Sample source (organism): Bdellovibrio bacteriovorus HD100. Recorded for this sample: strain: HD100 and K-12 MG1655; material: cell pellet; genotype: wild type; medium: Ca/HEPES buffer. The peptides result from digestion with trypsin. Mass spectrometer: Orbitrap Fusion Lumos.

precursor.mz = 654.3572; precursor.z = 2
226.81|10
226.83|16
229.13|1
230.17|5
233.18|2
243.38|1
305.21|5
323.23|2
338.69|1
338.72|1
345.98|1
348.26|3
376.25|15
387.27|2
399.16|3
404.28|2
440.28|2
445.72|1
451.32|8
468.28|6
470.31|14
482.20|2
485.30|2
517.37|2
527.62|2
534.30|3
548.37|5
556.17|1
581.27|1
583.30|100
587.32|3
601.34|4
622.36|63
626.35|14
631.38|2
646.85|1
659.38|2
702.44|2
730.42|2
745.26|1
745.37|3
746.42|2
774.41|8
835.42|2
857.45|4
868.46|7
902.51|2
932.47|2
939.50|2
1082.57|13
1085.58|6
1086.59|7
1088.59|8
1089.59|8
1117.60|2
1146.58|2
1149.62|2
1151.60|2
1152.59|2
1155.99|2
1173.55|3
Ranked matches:
1. (tmtpro)-APWDM(ox)VLR (prob. 90%)
Modifications: a TMTpro tag on the N-terminus and oxidation on M5 | Formula: C53[13C]7H95N13[15N]2O15S | Calculated monoisotopic mass: 1306.7028 Da | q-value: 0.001 | Protein's organism: Bdellovibrio bacteriovorus | Neutral mass: 1306.700 Da
Matched peaks: y3 387.27, y4 534.30, y6 835.42, y7 932.47, b1 376.25, b3 659.38, b4 774.41, y4-CH4SO 470.31, y7-CH4SO 868.46, b5-CH4SO 857.45, a1 348.26, a3 631.38, a4 746.42, precursor-CH4SO 2+ 622.36, cleaved tag 305.21